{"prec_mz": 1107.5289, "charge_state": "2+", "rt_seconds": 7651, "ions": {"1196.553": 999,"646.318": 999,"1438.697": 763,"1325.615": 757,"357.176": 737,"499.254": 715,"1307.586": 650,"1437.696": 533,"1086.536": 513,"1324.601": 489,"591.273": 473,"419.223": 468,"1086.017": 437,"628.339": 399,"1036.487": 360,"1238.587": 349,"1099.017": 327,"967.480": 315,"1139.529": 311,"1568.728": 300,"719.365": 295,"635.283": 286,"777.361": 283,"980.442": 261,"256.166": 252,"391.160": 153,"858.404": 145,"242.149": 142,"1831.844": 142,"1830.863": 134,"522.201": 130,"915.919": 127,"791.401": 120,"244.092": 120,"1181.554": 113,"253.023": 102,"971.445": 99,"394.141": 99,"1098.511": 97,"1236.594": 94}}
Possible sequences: {"[Carbamyl]-VIQDFMIQGGDFTKGDGTGGK": 0.80}
Observed mass: 2213.043 Da
Annotation: 242.149 = int IQ, 244.092 = int QD, 256.166 = b2, 357.176 = int IQD, 391.160 = int QDF, 394.141 = int DFM, 419.223 = y5, 499.254 = b4, 522.201 = int QDFM, 591.273 = y7, 646.318 = b5, 719.365 = y8, 777.361 = b6, 858.404 = y17++, 915.919 = y18++, 967.480 = y10, 971.445 = y19-NH3++, 1036.487 = y20++, 1098.511 = parent-H2O++, 1099.017 = parent-NH3++, 1139.529 = y12, 1196.553 = y13, 1307.586 = y14-NH3, 1324.601 = y14, 1325.615 = y14 13C, 1437.696 = y15, 1438.697 = y15 13C, 1568.728 = y16

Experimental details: The specimen is from Nematostella vectensis. enzyme=trypsin. Spectra were recorded on Q Exactive using HCD fragmentation.